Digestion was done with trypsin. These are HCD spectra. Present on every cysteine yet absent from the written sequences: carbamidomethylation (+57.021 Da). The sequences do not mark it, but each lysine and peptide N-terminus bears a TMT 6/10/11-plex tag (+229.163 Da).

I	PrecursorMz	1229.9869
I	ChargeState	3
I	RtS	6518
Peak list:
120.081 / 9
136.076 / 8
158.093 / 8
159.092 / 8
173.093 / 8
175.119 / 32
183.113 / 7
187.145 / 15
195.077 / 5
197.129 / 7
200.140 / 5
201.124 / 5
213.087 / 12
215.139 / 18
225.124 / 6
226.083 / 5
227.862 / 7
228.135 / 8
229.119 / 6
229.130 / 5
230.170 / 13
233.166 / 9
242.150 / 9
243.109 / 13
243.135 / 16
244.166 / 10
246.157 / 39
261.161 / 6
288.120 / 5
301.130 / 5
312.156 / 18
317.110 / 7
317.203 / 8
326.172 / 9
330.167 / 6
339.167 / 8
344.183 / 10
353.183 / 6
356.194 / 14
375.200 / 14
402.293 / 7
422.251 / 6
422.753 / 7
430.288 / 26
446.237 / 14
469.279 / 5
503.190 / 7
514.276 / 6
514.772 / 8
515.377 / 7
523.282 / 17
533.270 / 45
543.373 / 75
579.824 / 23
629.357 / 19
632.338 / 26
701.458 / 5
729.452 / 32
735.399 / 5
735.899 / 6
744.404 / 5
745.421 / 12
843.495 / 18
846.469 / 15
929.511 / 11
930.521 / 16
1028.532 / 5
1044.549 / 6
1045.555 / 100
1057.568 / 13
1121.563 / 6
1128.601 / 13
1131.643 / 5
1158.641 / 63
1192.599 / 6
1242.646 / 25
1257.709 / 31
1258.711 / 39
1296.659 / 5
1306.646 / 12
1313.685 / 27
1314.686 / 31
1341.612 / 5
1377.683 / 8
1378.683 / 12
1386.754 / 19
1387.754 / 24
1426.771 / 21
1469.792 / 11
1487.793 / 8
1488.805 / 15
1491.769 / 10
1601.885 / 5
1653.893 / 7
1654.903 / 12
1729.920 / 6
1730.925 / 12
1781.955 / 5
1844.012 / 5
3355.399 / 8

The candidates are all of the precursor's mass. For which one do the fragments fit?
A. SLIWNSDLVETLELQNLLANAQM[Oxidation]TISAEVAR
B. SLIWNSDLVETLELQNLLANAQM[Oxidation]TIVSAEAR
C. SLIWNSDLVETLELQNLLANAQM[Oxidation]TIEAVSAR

SLIWNSDLVETLELQNLLANAQM[Oxidation]TIVSAEAR, labeled B.

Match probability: 0.99
Matched peaks: 175.119 [y1], 246.157 [y2], 375.200 [y3], 446.237 [y4], 533.270 [y5], 632.338 [y6], 745.421 [y7], 846.469 [y8], 1121.563 [y10], 1192.599 [y11], 1306.646 [y12], 1377.683 [y13], 1044.549 [y19^2], 317.203 [b1], 430.288 [b2], 543.373 [b3], 729.452 [b4], 843.495 [b5], 930.521 [b6], 1045.555 [b7], 1158.641 [b8], 1257.709 [b9], 1386.754 [b10], 1487.793 [b11], 1729.920 [b13], 158.093 [y1-NH3], 229.130 [y2-NH3], 929.511 [y9-CH4SO], 1057.568 [y10-CH4SO], 1128.601 [y11-CH4SO], 1242.646 [y12-CH4SO], 1426.771 [y14-CH4SO], 1653.893 [y16-CH4SO], 1781.955 [y17-CH4SO], 1313.685 [y24-NH3^2], 1028.532 [b7-NH3], 1469.792 [b11-H2O], 402.293 [a2], 515.377 [a3], 701.458 [a4], 187.145 [internal TL-CO], 197.129 [internal TL-H2O], 200.140 [internal NL-CO], 201.124 [internal DL-CO], 215.139 [internal TL], 225.124 [internal LE-H2O], 228.135 [internal NL], 229.119 [internal DL], 242.150 [internal LQ], 243.109 [internal QN], 243.135 [internal LE], 288.120 [internal SAE], 301.130 [internal WN], 312.156 [internal VET-H2O], 317.110 [internal NSD], 326.172 [internal ETL-H2O], 330.167 [internal VET], 344.183 [internal ETL], 356.194 [internal LQN], 469.279 [internal LQNL], 503.190 [internal WNSD], 159.092 [immonium W], 230.170 [whole tag], 1258.711 [b9 isotope], 1378.683 [y13 isotope], 1387.754 [b10 isotope], 1654.903 [y16-CH4SO isotope], 1730.925 [b13 isotope]